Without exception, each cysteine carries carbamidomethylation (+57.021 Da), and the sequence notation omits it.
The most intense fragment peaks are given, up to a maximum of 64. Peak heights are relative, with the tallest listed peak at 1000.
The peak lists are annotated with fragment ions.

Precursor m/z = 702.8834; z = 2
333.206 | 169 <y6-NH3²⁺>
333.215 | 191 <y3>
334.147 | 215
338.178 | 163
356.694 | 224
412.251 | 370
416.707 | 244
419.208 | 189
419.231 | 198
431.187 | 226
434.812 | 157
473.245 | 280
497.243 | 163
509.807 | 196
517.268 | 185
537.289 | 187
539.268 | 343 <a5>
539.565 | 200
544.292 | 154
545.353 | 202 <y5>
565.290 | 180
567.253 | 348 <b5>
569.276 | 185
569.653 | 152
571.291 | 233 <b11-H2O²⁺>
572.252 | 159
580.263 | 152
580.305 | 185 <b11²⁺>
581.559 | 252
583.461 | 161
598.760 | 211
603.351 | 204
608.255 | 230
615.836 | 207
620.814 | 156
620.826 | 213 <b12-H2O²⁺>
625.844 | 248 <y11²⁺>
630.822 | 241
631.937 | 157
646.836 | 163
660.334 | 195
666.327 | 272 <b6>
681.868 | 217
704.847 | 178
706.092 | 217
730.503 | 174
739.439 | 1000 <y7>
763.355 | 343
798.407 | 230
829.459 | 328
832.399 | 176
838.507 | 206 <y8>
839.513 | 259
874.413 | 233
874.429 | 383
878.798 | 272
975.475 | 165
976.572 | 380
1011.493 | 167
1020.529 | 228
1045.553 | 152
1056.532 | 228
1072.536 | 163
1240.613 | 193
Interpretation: PGFQHVGHLVSVK
Match probability: 60%
Measured neutral mass: 1403.752 Da

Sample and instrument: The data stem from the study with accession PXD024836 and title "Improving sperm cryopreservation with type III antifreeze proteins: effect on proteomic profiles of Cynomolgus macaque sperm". Sample details: organism: Macaca fascicularis; material: sperm. Digestion: trypsin. Analysis was carried out on timsTOF Pro.